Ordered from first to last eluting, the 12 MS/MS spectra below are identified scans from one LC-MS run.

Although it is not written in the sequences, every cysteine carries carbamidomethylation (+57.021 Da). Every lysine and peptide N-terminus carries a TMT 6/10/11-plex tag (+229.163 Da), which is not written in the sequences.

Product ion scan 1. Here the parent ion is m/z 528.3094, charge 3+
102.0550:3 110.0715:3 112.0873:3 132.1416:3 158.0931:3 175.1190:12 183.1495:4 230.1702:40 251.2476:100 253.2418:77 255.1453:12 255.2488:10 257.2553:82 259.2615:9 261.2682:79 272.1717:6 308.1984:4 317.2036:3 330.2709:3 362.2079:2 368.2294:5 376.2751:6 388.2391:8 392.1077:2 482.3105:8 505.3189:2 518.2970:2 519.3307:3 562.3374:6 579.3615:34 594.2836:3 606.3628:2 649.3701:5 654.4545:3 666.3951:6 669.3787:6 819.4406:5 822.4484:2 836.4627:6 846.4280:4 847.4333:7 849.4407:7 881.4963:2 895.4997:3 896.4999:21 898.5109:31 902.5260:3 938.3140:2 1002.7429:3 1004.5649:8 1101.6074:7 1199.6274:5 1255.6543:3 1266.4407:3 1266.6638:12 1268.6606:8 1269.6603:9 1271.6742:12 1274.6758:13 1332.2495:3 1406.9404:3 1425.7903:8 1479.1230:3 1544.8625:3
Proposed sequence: CKQEPPIPR (prob. 99%)
What each peak is:
230.1702,whole tag
579.3615,y5
175.1190,y1
255.1453,y2-NH3
1004.5649,b4
482.3105,y4
1101.6074,b5
562.3374,y5-NH3
272.1717,y2
836.4627,y7
368.2294,y3-NH3
819.4406,y7-NH3
112.0873,imm. R-NH3
102.0550,imm. E
158.0931,y1-NH3
362.2079,a1

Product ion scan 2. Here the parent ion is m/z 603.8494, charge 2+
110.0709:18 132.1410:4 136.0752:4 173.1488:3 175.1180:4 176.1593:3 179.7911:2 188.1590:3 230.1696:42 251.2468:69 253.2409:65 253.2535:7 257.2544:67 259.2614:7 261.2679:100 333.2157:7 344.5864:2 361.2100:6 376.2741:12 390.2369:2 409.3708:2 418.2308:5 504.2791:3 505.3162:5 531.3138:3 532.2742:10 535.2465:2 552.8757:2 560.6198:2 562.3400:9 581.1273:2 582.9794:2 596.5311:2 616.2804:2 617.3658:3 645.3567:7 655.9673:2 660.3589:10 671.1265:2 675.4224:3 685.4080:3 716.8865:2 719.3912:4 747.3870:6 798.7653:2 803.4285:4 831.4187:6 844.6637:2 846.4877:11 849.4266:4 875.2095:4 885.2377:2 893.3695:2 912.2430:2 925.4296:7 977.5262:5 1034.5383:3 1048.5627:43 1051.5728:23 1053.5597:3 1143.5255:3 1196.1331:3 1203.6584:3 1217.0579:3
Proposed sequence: MGNLGEK (prob. 90%)
What each peak is:
230.1696,whole tag
376.2741,y1
846.4877,y6
532.2742,b3
562.3400,y3
333.2157,a1
645.3567,b4
361.2100,b1
831.4187,b6
418.2308,b2
505.3162,y2
803.4285,a6
504.2791,a3
675.4224,y4
617.3658,a4
390.2369,a2

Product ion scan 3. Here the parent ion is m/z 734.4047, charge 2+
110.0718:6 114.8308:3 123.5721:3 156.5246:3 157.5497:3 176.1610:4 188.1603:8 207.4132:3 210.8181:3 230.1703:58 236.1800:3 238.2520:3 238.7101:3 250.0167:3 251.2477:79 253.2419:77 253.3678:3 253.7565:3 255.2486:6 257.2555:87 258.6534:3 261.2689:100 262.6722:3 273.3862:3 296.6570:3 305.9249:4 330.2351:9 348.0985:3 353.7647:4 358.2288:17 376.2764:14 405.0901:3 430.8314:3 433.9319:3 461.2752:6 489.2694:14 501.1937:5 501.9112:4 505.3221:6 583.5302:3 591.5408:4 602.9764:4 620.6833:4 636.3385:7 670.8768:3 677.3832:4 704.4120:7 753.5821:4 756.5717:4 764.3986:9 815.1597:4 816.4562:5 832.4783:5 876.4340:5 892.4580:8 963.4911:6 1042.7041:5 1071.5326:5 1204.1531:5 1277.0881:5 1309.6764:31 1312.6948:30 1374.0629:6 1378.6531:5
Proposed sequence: QMFQQAEK (prob. 90%)
What each peak is:
230.1703,whole tag
358.2288,b1
376.2764,y1
489.2694,b2
330.2351,a1
764.3986,b4
892.4580,b5
704.4120,y4
636.3385,b3
963.4911,b6
505.3221,y2
461.2752,a2
832.4783,y5

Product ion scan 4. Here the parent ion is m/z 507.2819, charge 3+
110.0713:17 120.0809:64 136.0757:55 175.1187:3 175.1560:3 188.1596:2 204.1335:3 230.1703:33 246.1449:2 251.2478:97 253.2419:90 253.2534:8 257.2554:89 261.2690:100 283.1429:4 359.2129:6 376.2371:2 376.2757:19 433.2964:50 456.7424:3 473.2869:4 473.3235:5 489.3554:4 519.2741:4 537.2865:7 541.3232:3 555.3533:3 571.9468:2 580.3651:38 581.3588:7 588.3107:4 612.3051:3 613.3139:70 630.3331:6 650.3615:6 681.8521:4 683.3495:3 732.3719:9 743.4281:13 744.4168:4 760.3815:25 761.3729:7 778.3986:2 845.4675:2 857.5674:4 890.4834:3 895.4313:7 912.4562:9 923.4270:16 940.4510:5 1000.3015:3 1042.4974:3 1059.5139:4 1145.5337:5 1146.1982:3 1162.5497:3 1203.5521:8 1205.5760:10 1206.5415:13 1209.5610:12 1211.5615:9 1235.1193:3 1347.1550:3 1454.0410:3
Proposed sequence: ERDFYFGK (prob. 99%)
What each peak is:
613.3139,b3-NH3
120.0809,imm. F
136.0757,imm. Y
433.2964,y2
580.3651,y3
230.1703,whole tag
760.3815,b4-NH3
376.2757,y1
743.4281,y4
359.2129,b1

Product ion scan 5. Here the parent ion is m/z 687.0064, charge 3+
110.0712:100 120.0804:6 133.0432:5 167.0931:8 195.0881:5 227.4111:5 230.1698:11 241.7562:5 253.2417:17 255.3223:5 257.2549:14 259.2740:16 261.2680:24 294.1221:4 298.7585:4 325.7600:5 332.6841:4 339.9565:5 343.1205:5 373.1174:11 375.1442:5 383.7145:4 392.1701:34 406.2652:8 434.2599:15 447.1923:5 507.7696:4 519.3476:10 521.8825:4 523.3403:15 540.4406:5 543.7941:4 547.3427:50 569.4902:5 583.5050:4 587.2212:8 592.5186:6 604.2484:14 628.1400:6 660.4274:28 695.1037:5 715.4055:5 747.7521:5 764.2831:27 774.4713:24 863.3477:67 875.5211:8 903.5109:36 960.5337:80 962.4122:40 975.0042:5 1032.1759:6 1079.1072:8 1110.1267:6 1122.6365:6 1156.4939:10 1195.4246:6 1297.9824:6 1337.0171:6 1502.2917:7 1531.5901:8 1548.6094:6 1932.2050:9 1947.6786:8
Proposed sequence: GFLLNEGHVVCPDCGR (prob. 99%)
What each peak is:
110.0712,imm. H
960.5337,b7
863.3477,y7
547.3427,b3
962.4122,y8
903.5109,b6
392.1701,y3
660.4274,b4
764.2831,y6
774.4713,b5
434.2599,b2
604.2484,y5
230.1698,whole tag
373.1174,int. CPD
519.3476,a3
1156.4939,y10
406.2652,a2
167.0931,int. GH-CO
587.2212,y5-NH3
875.5211,a6
120.0804,imm. F
195.0881,int. GH
375.1442,y3-NH3
133.0432,imm. C(cam)

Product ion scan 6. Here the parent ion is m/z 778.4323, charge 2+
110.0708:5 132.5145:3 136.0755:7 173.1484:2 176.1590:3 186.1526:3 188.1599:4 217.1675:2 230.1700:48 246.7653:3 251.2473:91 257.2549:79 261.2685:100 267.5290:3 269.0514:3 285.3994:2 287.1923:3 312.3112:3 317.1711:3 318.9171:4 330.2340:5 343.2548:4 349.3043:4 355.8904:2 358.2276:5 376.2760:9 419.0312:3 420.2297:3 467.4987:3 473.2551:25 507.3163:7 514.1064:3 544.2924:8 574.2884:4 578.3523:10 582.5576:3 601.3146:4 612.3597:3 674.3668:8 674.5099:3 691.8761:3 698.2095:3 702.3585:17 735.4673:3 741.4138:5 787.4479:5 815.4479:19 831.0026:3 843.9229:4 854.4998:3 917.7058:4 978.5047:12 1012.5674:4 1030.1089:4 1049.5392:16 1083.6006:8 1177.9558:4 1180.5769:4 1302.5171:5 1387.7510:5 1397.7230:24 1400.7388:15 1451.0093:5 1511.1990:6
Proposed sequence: GADAGTLYAMK (prob. 99%)
What each peak is:
230.1700,whole tag
473.2551,b3
815.4479,b7
702.3585,b6
1049.5392,b9
978.5047,b8
578.3523,y3
376.2760,y1
1083.6006,y8
544.2924,b4
674.3668,a6
136.0755,imm. Y
507.3163,y2
741.4138,y4
787.4479,a7
330.2340,a2
358.2276,b2
1180.5769,b10
601.3146,b5
1012.5674,y7
854.4998,y5
287.1923,b1

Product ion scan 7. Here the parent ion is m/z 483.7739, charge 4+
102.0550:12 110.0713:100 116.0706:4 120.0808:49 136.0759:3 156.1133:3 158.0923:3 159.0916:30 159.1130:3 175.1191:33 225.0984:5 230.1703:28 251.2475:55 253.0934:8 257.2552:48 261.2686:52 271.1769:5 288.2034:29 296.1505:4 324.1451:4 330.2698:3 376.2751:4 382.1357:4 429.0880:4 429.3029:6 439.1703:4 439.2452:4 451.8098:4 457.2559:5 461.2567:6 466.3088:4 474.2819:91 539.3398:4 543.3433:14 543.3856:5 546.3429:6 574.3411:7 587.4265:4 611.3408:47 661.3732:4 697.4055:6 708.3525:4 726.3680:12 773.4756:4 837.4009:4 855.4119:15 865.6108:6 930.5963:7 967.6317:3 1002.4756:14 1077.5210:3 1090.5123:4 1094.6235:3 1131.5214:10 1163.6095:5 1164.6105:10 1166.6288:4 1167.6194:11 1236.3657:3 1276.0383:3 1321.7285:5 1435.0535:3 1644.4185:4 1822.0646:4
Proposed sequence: KITEFEDHWIR (prob. 99%)
What each peak is:
110.0713,imm. H
474.2819,y3
120.0808,imm. F
611.3408,y4
175.1191,y1
159.0916,imm. W
288.2034,y2
230.1703,whole tag
855.4119,y6
1002.4756,y7
102.0550,imm. E
726.3680,y5
1131.5214,y8
253.0934,int. DH
930.5963,b4
1321.7285,b7
225.0984,int. DH-CO
271.1769,y2-NH3
457.2559,y3-NH3
587.4265,b1
837.4009,y6-H2O
296.1505,int. HW-CO
661.3732,b7^2
439.1703,int. DHW
539.3398,b5^2
382.1357,int. EDH
324.1451,int. HW
708.3525,y5-H2O
158.0923,y1-NH3

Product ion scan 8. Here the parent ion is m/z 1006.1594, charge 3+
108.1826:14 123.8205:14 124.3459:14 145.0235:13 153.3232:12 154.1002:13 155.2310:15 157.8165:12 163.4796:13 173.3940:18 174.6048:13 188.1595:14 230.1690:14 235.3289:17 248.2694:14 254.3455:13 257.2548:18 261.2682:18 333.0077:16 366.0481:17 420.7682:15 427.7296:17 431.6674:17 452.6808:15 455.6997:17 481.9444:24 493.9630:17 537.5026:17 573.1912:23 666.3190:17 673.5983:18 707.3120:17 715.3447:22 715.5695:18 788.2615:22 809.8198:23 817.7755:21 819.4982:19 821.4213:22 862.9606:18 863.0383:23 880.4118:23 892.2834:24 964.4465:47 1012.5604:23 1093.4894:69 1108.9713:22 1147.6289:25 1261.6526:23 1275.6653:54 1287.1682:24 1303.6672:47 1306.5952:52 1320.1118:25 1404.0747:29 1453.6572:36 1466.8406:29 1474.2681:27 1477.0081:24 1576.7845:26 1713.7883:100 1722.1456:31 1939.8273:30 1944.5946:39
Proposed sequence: RYPAGLCQQPYFNVEASVTGDCVR (prob. 90%)
What each peak is:
1713.7883,y15
1093.4894,y10
1306.5952,y12
1303.6672,b9
964.4465,y9
1453.6572,y13
707.3120,y6
230.1690,whole tag

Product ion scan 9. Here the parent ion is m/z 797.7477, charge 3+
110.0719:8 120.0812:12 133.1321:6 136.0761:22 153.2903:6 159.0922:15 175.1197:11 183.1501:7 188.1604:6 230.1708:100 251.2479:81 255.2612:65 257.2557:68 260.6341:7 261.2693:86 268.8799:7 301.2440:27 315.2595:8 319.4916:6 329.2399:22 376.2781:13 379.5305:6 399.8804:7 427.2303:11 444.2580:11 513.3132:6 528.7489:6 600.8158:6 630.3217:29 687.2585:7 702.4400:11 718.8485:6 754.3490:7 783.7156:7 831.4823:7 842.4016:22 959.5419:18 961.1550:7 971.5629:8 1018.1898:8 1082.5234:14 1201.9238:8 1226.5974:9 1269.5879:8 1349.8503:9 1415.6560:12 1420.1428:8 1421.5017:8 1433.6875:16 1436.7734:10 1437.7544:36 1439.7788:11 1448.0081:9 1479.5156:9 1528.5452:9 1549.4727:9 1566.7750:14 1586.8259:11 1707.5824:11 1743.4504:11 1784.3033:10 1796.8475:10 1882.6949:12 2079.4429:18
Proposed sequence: VPLYEQFWTRPDGEPATR (prob. 90%)
What each peak is:
230.1708,whole tag
630.3217,y6
301.2440,a1
842.4016,y8
136.0761,imm. Y
329.2399,b1
959.5419,b6
159.0922,imm. W
1082.5234,y10-NH3
120.0812,imm. F
175.1197,y1
427.2303,y4-NH3
702.4400,b4
444.2580,y4
831.4823,b5

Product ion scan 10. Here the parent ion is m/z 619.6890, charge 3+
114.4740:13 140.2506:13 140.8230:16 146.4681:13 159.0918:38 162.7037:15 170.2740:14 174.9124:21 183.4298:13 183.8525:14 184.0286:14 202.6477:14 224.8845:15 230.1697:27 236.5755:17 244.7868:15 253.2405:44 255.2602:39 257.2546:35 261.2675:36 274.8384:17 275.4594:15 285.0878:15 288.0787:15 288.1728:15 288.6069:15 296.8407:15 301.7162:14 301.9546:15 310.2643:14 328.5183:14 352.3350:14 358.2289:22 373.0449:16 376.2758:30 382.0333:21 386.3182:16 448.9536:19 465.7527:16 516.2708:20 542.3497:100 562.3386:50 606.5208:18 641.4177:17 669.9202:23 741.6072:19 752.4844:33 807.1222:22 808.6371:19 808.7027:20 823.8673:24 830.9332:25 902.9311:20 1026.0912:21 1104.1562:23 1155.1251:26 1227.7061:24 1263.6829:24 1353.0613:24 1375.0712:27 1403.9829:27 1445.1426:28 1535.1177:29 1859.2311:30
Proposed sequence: QLAPIWDELGEK (prob. 90%)
What each peak is:
542.3497,b3
562.3386,y3
159.0918,imm. W
752.4844,b5
376.2758,y1
230.1697,whole tag
358.2289,b1

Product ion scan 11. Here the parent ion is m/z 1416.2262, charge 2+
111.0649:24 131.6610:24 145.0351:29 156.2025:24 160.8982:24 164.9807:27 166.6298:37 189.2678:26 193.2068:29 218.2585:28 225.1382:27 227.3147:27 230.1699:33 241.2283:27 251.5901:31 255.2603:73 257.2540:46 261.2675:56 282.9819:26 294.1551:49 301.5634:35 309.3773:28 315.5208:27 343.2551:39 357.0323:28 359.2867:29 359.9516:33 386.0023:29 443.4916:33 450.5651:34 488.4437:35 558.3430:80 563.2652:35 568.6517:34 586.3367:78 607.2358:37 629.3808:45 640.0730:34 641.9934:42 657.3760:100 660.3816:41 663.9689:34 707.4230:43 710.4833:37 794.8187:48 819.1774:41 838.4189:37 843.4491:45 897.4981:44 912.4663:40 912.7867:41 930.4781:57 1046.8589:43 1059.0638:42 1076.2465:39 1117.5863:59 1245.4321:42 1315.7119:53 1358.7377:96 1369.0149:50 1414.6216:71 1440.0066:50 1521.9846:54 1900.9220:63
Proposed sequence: LGGEAWSPTETDLQPSVTISFPNR (prob. 90%)
What each peak is:
657.3760,b5
1358.7377,y12
558.3430,a4
586.3367,b4
1117.5863,y10
930.4781,b7
843.4491,b6
629.3808,a5
912.4663,b7-H2O
343.2551,b1
230.1699,whole tag

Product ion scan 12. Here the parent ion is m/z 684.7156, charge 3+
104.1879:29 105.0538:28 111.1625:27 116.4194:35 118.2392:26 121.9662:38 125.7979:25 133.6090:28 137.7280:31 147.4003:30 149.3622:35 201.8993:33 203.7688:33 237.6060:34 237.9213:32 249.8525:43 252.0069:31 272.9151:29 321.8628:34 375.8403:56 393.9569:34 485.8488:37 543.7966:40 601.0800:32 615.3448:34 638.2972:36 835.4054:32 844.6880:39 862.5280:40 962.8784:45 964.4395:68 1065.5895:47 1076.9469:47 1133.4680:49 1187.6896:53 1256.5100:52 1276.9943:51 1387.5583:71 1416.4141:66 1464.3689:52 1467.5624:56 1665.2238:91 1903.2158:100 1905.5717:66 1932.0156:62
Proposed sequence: DVFEDELIPLFEK (prob. 90%)
What each peak is:
964.4395,b6
862.5280,y5
835.4054,b5

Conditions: This sample is of Mytilus galloprovincialis origin. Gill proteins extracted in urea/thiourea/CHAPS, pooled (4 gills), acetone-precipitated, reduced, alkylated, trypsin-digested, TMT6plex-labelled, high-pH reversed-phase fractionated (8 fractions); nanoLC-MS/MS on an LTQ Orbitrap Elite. The sample: run type: fraction series; material: gills; mixed conditions: control, solvent control (acetone) and TDCPP 10 µg/L at 7 and 28 days; extract: high pH reversed-phase peptide fraction; fraction: fraction 5. The protease here was trypsin. Instrument = LTQ Orbitrap Elite.